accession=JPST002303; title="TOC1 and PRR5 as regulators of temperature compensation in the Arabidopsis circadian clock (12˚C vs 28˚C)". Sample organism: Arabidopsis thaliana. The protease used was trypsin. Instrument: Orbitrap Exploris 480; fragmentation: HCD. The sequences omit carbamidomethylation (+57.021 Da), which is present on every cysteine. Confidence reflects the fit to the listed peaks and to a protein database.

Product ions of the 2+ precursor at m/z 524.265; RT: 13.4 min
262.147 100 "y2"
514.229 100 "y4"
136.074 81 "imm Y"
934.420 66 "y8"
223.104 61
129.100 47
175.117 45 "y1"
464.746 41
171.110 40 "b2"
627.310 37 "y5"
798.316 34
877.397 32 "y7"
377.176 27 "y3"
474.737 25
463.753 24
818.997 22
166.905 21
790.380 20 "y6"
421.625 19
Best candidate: IGSYIHDSR
Est. probability: 99%
Chemical formula: C45H70N14O15 | Explained intensity: 65%